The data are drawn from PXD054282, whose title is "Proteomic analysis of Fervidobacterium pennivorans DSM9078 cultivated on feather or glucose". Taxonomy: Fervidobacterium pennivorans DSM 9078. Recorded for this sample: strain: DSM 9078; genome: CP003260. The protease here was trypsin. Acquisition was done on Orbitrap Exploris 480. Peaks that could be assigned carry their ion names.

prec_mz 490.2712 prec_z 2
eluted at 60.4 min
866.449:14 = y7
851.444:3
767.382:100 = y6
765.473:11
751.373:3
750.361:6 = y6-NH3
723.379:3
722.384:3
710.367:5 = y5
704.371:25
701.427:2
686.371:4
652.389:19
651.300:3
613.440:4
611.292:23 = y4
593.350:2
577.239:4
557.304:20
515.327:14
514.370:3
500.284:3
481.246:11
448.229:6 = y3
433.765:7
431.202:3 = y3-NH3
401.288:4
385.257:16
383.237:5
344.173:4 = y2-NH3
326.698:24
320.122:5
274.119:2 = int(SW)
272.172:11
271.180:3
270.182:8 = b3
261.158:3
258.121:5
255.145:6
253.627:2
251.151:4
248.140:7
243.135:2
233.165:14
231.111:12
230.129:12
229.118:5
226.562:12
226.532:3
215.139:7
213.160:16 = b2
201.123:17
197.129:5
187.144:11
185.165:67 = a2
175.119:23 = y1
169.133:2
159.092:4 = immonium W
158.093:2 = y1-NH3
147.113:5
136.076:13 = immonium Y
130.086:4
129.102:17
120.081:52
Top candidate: LVGVYSWR
Confidence: 0.99
PTMs: none | Calculated monoisotopic mass: 978.5287 Da | Bonds covered: 6 of 7 | Taxon: Fervidobacterium pennivorans | Observed mass: 978.528 Da | Residues whose order the peaks leave open: S6-W7
Probably co-isolated: QFFGDIPR [z=2] - y2 272.172, y3 385.257, y4 500.284, y5 557.304, y6 704.371, y7 851.444